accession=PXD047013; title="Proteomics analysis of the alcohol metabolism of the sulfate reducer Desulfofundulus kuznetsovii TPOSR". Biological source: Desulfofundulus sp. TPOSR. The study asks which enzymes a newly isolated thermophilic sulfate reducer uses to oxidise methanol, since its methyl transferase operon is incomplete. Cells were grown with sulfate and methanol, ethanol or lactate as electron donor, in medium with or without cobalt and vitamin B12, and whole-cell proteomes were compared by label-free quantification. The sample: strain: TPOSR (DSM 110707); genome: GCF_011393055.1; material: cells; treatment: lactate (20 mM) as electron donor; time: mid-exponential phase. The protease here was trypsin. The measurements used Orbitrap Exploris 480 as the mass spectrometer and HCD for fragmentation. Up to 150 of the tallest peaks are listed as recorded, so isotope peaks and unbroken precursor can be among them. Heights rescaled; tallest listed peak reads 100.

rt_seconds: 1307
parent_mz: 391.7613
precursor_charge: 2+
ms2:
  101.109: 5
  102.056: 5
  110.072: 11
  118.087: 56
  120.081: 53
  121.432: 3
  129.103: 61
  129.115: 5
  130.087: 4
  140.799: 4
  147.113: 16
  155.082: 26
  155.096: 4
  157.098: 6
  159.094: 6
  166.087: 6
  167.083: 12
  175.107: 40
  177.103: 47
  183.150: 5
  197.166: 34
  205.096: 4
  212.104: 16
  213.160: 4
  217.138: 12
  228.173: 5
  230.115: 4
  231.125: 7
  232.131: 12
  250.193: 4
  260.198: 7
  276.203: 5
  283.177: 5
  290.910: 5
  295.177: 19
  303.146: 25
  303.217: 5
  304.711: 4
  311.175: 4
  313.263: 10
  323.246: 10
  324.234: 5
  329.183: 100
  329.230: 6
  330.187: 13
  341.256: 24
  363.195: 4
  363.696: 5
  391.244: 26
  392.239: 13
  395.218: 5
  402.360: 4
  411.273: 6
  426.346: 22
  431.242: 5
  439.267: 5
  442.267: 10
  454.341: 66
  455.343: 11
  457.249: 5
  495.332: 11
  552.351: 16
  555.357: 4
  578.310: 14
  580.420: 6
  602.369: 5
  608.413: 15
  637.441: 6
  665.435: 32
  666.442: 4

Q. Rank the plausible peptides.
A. KVIIPGGV
Match confidence: confident

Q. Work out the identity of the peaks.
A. 329.183 y4, 454.341 b4, 118.087 y1, 175.107 y2, 665.435 b7, 155.082 internal PG, 341.256 b3, 426.346 a4, 212.104 internal PGG, 608.413 b6, 330.187 y4 iso1, 232.131 y3, 455.343 b4 iso1, 442.267 y5, 313.263 a3, 323.246 b3-H2O, 157.098 y2-H2O, 580.420 a6, 637.441 a7, 324.234 b3-NH3, 276.203 b5 2+, 101.109 a1, 228.173 b2, 666.442 b7 iso1, 311.175 y4-H2O, 555.357 y6, 213.160 internal VI, 304.711 b6 2+

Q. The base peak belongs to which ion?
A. Ion y4 is the peak at m/z 329.183: the last 4 residues (PGGV), charge 1+.

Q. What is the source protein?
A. Acetyl-CoA decarbonylase/synthase complex subunit gamma (GFC01_12445, A0A6N7IV88, Desulfofundulus thermobenzoicus), residues 403 to 410; the same sequence is also encoded elsewhere (other genes: 1).

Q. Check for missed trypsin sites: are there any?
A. Yes; the enzyme missed 1, after K1.